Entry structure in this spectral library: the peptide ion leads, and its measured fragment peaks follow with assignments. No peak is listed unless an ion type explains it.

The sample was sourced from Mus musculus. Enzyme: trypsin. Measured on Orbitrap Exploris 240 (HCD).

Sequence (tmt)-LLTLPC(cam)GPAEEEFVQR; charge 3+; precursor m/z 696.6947
120.079,6%[immonium F] 133.041,3%[immonium C(cam)] 141.100,12%[int. PA-CO] 155.079,11%[int. GP] 169.095,10%[int. PA]
175.116,20%[y1] 201.084,2%[int. AE] 226.115,6%[int. GPA] 230.092,18%[int. PC(cam)-CO] 230.166,12%[whole tag]
258.087,13%[int. PC(cam)] 286.147,8%[y2-NH3] 298.135,7%[int. PAE] 303.173,9%[y2] 315.107,11%[int. PC(cam)G]
315.254,8%[a1] 343.249,24%[b1] 355.155,2%[int. GPAE] 370.119,3%[int. EEE-H2O] 385.213,3%[y3-NH3]
388.127,3%[int. EEE] 402.240,7%[y3] 406.154,2%[int. EEF] 427.176,4%[int. PAEE] 428.337,4%[a2]
456.331,34%[b2] 529.383,8%[a3] 539.367,36%[b3-H2O] 549.305,20%[y4] 552.761,3%[y9^2+]
556.216,3%[int. PAEEE] 557.377,100%[b3] 642.465,15%[a4] 652.449,27%[b4-H2O] 660.336,3%[y5-H2O]
670.459,81%[b4] 678.345,21%[y5] 703.281,3%[int. PAEEEF] 789.375,4%[y6-H2O] 807.385,30%[y6]
899.544,5%[a6] 918.415,7%[y7-H2O] 927.538,8%[b6] 936.426,28%[y7] 984.558,12%[b7]
1007.461,26%[y8] 1104.512,25%[y9] 1143.523,3%[y10-H2O] 1144.519,3%[y10-H2O 13C] 1161.533,27%[y10]
1321.560,10%[y11] 1418.612,3%[y12]
Confidence: 0.99